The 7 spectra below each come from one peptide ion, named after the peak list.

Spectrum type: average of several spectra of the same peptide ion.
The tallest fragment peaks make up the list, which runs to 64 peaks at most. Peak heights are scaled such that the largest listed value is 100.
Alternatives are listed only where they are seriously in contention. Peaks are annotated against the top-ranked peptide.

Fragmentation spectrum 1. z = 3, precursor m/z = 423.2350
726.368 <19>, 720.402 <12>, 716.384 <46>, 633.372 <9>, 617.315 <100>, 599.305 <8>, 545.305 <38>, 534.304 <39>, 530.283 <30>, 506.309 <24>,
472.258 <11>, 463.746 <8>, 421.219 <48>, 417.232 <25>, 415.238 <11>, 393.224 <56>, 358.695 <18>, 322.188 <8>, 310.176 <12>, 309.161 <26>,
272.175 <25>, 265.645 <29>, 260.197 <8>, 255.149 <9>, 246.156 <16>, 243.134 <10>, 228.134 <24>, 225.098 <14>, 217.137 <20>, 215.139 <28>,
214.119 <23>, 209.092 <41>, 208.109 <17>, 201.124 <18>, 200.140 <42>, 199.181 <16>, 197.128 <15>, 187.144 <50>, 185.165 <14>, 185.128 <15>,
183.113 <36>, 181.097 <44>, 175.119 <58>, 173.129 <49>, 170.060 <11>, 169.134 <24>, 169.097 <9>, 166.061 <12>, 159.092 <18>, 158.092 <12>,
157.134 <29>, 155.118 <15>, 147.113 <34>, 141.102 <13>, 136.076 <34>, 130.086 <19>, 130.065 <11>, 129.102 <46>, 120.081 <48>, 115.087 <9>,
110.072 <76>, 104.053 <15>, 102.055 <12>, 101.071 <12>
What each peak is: 175.119 is y1 +R, 246.156 is y2 +A, 393.224 is y3 +F, 530.283 is y4 +H, 265.645 is y4^2+, 617.315 is y5 +S, 309.161 is y5^2+, 716.384 is y6 +V, 358.695 is y6^2+, 415.238 is y7^2+ +I, 472.258 is y8^2+ +N, 158.092 is y1-NH3, 599.305 is y5-H2O, 463.746 is y8-NH3^2+, 208.109 is b2-H2O, 209.092 is b2-NH3, 421.219 is b4-H2O, 534.304 is b5-H2O, 633.372 is b6-H2O, 720.402 is b7-H2O, 101.071 is a1, 417.232 is precursor-H2O^3+, 169.134 is int(PV-CO), 197.128 is int(PV), 200.140 is int(NI-CO), 214.119 is int(VN), 225.098 is int(SH), 228.134 is int(NI), 110.072 is imm(H), 120.081 is imm(F)
Shortlist: {"QPVNIVSHFAR": 0.99}
PTMs: none

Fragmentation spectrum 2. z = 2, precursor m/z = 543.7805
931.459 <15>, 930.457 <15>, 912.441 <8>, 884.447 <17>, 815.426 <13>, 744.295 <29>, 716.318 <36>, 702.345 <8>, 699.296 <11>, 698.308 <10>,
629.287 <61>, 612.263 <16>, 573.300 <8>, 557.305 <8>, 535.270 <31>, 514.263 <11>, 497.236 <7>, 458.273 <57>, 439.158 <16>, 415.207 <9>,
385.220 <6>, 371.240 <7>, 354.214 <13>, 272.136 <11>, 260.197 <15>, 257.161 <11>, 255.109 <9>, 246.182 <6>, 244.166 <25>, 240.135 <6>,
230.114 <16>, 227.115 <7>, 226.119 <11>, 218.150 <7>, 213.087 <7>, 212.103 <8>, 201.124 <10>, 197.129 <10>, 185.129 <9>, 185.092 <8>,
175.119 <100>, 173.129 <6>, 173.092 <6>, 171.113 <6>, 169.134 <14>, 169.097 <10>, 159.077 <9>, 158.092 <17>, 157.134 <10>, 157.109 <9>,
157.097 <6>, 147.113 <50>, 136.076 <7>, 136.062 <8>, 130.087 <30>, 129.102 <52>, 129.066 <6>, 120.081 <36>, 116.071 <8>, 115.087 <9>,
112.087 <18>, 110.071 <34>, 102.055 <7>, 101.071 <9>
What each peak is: 175.119 is y1 +R, 371.240 is y3 +PV, 458.273 is y4 +S, 573.300 is y5 +D, 702.345 is y6 +E, 815.426 is y7 +L, 930.457 is y8 +D, 272.136 is b2 +RD, 385.220 is b3 +L, 514.263 is b4 +E, 629.287 is b5 +D, 716.318 is b6 +S, 912.441 is b8 +PV, 157.109 is y1-H2O, 158.092 is y1-NH3, 257.161 is y2-NH3, 354.214 is y3-NH3, 255.109 is b2-NH3, 497.236 is b4-NH3, 612.263 is b5-NH3, 698.308 is b6-H2O, 699.296 is b6-NH3, 884.447 is a8, 535.270 is precursor-NH3^2+, 157.097 is int(SP-CO), 169.134 is int(PV-CO), 185.092 is int(SP), 197.129 is int(PV), 102.055 is imm(E), 112.087 is imm(R-NH3), 931.459 is y8 isotope
Shortlist: {"RDLEDSPVR": 0.99}
PTMs: none

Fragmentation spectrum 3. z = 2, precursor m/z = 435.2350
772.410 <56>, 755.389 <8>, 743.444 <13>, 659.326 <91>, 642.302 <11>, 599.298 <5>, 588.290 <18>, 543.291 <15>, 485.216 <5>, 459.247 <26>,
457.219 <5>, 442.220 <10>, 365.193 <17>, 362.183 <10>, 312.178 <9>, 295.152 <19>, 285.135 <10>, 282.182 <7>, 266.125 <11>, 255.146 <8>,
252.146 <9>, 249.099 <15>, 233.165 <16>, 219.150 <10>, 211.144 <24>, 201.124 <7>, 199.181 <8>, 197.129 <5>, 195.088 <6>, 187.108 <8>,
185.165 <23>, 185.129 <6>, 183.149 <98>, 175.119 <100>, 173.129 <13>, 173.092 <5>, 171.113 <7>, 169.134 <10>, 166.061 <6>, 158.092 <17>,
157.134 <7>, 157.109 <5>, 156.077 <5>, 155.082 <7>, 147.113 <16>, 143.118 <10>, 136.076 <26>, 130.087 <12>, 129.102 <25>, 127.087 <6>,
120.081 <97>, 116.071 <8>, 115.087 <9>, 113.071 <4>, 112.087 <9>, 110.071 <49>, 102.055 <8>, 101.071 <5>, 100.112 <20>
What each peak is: 175.119 is y1 +R, 312.178 is y2 +H, 459.247 is y3 +F, 588.290 is y4 +E, 659.326 is y5 +A, 772.410 is y6 +L, 211.144 is b2 +PL, 282.182 is b3 +A, 157.109 is y1-H2O, 158.092 is y1-NH3, 295.152 is y2-NH3, 442.220 is y3-NH3, 642.302 is y5-NH3, 755.389 is y6-NH3, 183.149 is a2, 157.134 is int(LA-CO), 185.129 is int(LA), 285.135 is int(FH), 485.216 is int(AEFH), 102.055 is imm(E), 110.071 is imm(H), 112.087 is imm(R-NH3), 120.081 is imm(F)
Shortlist: {"PLAEFHR": 0.99}
PTMs: none

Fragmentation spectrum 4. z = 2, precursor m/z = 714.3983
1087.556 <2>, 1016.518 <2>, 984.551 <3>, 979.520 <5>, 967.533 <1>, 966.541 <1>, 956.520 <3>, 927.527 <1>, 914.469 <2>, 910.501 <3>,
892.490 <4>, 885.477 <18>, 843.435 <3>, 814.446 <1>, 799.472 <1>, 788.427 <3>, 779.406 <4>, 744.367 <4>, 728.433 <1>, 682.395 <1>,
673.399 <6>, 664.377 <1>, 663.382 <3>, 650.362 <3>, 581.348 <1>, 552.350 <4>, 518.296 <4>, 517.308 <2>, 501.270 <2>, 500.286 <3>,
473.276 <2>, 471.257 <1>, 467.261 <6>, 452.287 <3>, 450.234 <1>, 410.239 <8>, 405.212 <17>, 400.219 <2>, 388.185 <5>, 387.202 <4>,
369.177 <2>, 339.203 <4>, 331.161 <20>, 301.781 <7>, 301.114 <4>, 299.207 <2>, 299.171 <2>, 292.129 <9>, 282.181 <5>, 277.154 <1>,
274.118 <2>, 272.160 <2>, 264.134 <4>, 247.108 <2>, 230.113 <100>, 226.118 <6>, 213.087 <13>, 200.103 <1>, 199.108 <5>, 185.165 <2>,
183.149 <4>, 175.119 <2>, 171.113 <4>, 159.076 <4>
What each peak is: 230.113 is y2 +PN, 331.161 is y3 +T, 501.270 is y5 +GI, 910.501 is y9, 292.129 is b2 +QY, 405.212 is b3 +L, 518.296 is b4 +L, 728.433 is b6 +PL, 799.472 is b7 +A, 927.527 is b8 +Q, 984.551 is b9 +G, 213.087 is y2-NH3, 892.490 is y9-H2O, 274.118 is b2-H2O, 387.202 is b3-H2O, 388.185 is b3-NH3, 500.286 is b4-H2O, 966.541 is b9-H2O, 264.134 is a2, 171.113 is int(GI), 199.108 is int(TP), 200.103 is int(AQ), 272.160 is int(GIT), 277.154 is int(YL), 282.181 is int(PLA), 299.171 is int(QGI), 400.219 is int(QGIT), 410.239 is int(PLAQ), 467.261 is int(PLAQG), 967.533 is b9-H2O isotope
Shortlist: {"QYLLPLAQGITPN": 0.99}
PTMs: none

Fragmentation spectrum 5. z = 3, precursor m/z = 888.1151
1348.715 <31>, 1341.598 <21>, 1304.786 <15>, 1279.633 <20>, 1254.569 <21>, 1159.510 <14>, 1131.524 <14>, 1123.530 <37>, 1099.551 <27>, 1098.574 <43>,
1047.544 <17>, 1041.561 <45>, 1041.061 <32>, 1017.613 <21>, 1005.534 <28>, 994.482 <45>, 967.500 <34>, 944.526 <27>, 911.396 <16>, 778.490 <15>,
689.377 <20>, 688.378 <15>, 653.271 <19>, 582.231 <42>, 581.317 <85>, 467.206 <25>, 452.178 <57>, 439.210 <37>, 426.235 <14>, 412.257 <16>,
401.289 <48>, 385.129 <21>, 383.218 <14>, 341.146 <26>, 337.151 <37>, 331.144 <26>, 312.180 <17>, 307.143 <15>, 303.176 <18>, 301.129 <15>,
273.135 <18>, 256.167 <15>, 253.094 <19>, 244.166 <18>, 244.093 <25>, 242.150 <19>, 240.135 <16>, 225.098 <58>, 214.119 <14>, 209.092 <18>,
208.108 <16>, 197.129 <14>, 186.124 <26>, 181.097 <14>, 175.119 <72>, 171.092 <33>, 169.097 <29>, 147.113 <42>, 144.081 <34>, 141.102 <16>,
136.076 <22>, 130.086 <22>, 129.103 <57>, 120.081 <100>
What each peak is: 175.119 is y1 +R, 401.289 is y3 +IL, 688.378 is y12^2+, 1005.534 is y17^2+, 1041.061 is y18^2+ +A, 1098.574 is y19^2+ +D, 467.206 is b4, 582.231 is b5 +D, 653.271 is b6 +A, 225.098 is b4-H2O^2+, 439.210 is a4, 120.081 is imm(F), 1041.561 is y18^2+ isotope
Shortlist: {"Q[-17.0265]AFHDASFMLRPAHQQQVADILR": 0.90}
PTMs: cyclisation to pyroglutamate on Q1

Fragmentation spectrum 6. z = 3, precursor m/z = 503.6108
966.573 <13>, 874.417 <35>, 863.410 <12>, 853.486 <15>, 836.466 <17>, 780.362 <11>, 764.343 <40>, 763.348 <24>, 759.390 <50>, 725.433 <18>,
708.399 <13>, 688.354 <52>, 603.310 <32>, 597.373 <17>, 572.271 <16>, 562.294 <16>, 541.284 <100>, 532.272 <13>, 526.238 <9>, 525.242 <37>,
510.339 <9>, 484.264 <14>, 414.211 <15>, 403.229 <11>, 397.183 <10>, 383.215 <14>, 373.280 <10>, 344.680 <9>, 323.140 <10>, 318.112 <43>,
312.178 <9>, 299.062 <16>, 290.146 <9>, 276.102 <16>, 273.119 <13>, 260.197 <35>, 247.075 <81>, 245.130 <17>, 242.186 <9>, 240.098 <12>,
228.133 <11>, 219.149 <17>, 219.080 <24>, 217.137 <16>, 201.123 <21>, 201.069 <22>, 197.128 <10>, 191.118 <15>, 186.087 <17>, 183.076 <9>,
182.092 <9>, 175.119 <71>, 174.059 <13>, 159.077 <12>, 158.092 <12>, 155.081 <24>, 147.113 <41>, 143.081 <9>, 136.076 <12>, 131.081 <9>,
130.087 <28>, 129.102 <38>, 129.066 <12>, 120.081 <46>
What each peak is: 147.113 is y1 +K, 260.197 is y2 +L, 373.280 is y3 +L, 510.339 is y4 +H, 597.373 is y5 +S, 725.433 is y6 +Q, 853.486 is y7 +Q, 966.573 is y8 +L, 129.102 is y1-H2O, 130.087 is y1-NH3, 242.186 is y2-H2O, 708.399 is y6-NH3, 836.466 is y7-NH3, 182.092 is b2-H2O, 183.076 is b2-NH3, 397.183 is b5-H2O, 525.242 is b6-H2O, 273.119 is int(SGQ), 526.238 is b6-H2O isotope
Shortlist: {"QAASGQLQQSHLLK": 0.99}
PTMs: none

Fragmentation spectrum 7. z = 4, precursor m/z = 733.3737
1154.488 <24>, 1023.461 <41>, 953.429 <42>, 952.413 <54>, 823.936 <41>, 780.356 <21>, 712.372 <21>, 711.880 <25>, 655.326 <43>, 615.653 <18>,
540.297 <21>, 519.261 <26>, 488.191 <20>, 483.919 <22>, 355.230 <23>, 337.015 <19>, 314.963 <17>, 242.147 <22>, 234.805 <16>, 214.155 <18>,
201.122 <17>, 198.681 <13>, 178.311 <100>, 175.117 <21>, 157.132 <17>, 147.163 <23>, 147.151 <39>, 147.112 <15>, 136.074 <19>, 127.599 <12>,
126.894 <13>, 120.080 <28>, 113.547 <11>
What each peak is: 175.117 is y1 +R, 519.261 is y4 +AWS, 952.413 is y8, 1023.461 is y9 +A, 1154.488 is y10 +M, 242.147 is b2 +QL, 355.230 is b3 +L, 823.936 is b16-NH3^2+, 214.155 is a2, 120.080 is imm(F), 953.429 is y8 isotope
Shortlist: {"QLLPIGDQIAHHSGPVIMAGDFNAWSR": 0.90}
PTMs: none

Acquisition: The biological source of the sample is Escherichia coli. Fragmentation was carried out by HCD.